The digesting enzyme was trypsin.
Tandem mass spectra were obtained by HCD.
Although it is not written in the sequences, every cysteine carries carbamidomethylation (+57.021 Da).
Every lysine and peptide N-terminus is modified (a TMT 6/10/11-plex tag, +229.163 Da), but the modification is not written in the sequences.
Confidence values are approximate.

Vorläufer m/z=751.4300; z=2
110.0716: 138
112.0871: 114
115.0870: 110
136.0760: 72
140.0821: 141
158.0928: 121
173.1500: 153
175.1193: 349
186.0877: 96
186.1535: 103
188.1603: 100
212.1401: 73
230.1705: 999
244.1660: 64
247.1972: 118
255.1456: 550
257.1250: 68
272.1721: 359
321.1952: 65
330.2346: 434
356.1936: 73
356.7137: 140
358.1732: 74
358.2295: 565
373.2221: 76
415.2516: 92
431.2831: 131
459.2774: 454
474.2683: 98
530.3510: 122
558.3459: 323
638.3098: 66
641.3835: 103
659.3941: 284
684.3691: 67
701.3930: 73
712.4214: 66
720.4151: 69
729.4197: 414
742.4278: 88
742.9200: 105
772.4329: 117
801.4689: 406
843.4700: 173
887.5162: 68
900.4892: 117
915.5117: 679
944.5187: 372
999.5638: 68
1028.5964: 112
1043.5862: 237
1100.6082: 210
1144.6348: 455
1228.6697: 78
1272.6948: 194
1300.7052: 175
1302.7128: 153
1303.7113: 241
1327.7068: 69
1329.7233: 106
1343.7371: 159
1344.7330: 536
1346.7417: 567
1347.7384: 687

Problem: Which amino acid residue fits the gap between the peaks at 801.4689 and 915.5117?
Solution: Observed 114.0428, residue mass 114.0429, matched to asparagine (N).

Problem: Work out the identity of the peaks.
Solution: 175.1193 y1 +R, 272.1721 y2 +P, 373.2221 y3 +T, 474.2683 y4 +T, 701.3930 y6 +NI, 772.4329 y7 +A, 843.4700 y8 +A, 944.5187 y9 +T, 1043.5862 y10 +V, 1144.6348 y11 +T, 358.2295 b1 +Q, 459.2774 b2 +T, 558.3459 b3 +V, 659.3941 b4 +T, 801.4689 b6 +AA, 915.5117 b7 +N, 1028.5964 b8 +I, 158.0928 y1-NH3, 255.1456 y2-NH3, 356.1936 y3-NH3, 684.3691 y6-NH3, 641.3835 b4-H2O, 712.4214 b5-H2O, 330.2346 a1, 431.2831 a2, 530.3510 a3, 887.5162 a7, 742.4278 parent-H2O(2+), 742.9200 parent-NH3(2+), 186.0877 int(AN), 257.1250 int(AAN), 358.1732 int(TAAN), 112.0871 Imm-R-NH3, 230.1705 intact tag

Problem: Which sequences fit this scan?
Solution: QTVTAANITTPR
ID confidence: firm